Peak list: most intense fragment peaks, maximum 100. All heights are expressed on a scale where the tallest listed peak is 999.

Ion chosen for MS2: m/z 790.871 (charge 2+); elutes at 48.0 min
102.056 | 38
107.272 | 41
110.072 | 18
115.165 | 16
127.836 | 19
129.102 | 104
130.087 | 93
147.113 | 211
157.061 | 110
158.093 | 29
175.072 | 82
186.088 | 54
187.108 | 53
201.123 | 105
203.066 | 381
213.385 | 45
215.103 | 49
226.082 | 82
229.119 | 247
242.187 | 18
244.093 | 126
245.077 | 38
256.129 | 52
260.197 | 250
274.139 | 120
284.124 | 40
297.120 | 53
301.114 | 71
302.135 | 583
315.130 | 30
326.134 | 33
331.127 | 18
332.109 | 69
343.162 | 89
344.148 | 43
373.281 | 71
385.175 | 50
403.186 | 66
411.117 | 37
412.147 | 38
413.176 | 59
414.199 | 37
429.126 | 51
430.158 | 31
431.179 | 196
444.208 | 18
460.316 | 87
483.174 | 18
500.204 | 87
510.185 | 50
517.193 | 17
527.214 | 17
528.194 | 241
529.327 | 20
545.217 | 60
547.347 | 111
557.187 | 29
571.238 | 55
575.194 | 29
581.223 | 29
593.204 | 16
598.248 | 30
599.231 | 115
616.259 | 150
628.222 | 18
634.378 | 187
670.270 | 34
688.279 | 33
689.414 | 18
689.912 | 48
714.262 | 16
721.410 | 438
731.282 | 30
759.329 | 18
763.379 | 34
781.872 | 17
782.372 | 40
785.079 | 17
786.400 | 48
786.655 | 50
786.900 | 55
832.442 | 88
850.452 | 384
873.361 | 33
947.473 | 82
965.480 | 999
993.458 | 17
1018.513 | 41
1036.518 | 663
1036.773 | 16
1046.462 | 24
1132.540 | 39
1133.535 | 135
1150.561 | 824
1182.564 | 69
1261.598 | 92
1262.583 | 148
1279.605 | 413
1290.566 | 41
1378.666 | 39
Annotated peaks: 102.056 [immonium E], 129.102 [y1-H2O], 130.087 [y1-NH3], 147.113 [y1], 158.093 [NA-CO internal], 175.072 [a2], 186.088 [NA internal], 187.108 [DV-CO internal], 201.123 [SI internal], 203.066 [b2], 215.103 [DV internal], 226.082 [EN-H2O internal], 229.119 [VE internal], 242.187 [y2-H2O], 244.093 [EN internal], 245.077 [DE internal], 260.197 [y2], 274.139 [a3], 284.124 [b3-H2O], 297.120 [ENA-H2O internal], 301.114 [NAD internal], 302.135 [b3], 315.130 [ENA internal], 326.134 [DVE-H2O internal], 332.109 [DES internal], 343.162 [VEN internal], 344.148 [DVE internal], 373.281 [y3], 403.186 [a4], 414.199 [VENA internal], 430.158 [ENAD internal], 431.179 [b4], 460.316 [y4], 527.214 [b5-H2O], 528.194 [b5-NH3], 545.217 [b5], 547.347 [y5], 598.248 [b6-H2O], 599.231 [b6-NH3], 616.259 [b6], 634.378 [y6], 714.262 [b7-NH3], 721.410 [y7], 731.282 [b7], 832.442 [y8-H2O], 850.452 [y8], 947.473 [y9-H2O], 965.480 [y9], 1018.513 [y10-H2O], 1036.518 [y10], 1132.540 [y11-H2O], 1133.535 [y11-NH3], 1150.561 [y11], 1261.598 [y12-H2O], 1262.583 [y12-NH3], 1279.605 [y12], 1378.666 [y13]
Best match: SDVENADESSSSILK
Certainty: almost certain, 99%
Mods: none
Elemental formula: C63H105N17O30
Calculated mass: 1579.7213 Da
Intensity explained: 85%
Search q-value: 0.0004
Protein: Electrogenic sodium bicarbonate cotransporter 1 (Slc4a4, O88343)
Position in protein: 68-82
Organism: Mus musculus
Measured neutral mass: 1579.727 Da
Stretches of unproven order: S1-D2

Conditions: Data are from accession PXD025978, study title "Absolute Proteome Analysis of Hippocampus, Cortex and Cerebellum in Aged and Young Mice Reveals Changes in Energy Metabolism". The biological source of the sample is Mus musculus. The sample: strain: C57BL/10J; extract: SDS lysate, MED FASP LysC and trypsin digest. The peptides come from proteins digested with trypsin. Mass spectrometer: Q Exactive HF. Fragmentation method: HCD.